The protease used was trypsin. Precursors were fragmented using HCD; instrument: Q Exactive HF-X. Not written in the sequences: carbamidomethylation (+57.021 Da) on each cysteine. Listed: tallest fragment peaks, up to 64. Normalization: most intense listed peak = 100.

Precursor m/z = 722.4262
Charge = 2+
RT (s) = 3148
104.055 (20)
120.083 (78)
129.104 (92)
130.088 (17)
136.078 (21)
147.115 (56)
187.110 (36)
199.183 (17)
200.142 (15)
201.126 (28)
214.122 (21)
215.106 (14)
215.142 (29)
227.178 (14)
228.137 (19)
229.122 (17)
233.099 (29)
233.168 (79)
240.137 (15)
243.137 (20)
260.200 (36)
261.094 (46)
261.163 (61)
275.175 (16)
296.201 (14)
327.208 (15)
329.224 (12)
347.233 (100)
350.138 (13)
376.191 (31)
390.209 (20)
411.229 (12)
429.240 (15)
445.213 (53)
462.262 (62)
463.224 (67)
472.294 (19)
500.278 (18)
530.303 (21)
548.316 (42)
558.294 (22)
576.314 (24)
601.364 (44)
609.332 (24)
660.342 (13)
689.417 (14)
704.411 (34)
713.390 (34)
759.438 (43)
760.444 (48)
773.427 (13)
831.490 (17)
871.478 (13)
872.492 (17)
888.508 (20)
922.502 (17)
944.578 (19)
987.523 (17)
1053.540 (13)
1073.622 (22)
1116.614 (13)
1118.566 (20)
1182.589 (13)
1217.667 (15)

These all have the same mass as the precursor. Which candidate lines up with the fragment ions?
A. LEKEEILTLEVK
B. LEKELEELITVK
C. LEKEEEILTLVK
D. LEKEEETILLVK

Answer: B
Matched b and y ions per candidate: 6 for A, 8 for B, 6 for C and 6 for D.

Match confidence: 99%
Fragment ions: 129.104 -> y_1-H2O; 130.088 -> y_1-NH3; 147.115 -> y_1; 215.142 -> a_2; 243.137 -> b_2; 329.224 -> y_3-H2O; 347.233 -> y_3; 500.278 -> b_4; 601.364 -> y_10 2+; 831.490 -> y_7; 944.578 -> y_8; 1073.622 -> y_9
Probable co-eluting peptide: GGVIMDVINAEQAK, 2+, precursor 722.89. Ions: 214.122 -> b_3; 327.208 -> b_4; 660.342 -> y_6; 773.427 -> y_7; 872.492 -> y_8; 987.523 -> y_9; 1118.566 -> y_10